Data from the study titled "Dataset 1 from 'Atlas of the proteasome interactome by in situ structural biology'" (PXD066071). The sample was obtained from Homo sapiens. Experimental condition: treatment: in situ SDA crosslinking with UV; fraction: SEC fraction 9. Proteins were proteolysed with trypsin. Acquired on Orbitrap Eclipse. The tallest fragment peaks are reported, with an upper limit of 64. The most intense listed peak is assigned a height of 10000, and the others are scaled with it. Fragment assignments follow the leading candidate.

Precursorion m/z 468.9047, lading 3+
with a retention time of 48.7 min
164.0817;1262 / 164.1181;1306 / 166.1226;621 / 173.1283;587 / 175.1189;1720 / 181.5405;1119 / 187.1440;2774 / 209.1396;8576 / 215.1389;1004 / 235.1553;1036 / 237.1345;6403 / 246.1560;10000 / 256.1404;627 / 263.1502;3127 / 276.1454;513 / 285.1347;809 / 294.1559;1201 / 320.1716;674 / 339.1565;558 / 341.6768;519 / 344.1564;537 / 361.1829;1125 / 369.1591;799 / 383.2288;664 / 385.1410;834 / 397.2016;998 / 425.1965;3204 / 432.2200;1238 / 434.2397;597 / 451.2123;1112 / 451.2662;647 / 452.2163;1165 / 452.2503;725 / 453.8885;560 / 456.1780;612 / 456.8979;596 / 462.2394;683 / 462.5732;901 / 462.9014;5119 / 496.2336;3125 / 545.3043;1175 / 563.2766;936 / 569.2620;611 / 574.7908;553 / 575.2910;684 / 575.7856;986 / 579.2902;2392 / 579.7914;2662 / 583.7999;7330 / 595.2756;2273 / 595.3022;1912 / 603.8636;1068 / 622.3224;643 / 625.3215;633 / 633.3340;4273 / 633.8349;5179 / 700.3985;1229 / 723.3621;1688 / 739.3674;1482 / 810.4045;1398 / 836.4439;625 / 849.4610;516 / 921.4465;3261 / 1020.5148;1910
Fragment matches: 175.1189 = y1; 209.1396 = a2; 237.1345 = b2; 246.1560 = y2; 276.1454 = b3-H2O; 285.1347 = y5^2; 294.1559 = b3; 341.6768 = y6^2; 361.1829 = y7-H2O^2; 385.1410 = y3; 397.2016 = a4; 425.1965 = b4; 456.1780 = y4; 462.9014 = p-H2O^3; 496.2336 = b5; 569.2620 = y5; 575.7856 = y12-H2O^2; 595.3022 = b6; 625.3215 = y13-H2O^2; 723.3621 = b8; 739.3674 = y7; 810.4045 = y8; 836.4439 = b9
Interpretation: HVGMAVAGLLADAR and an aluminium ion in place of three protons (+23.958 Da), position not fixed by the fragments
Match confidence: 90%
Other candidates: none close
Species: Homo sapiens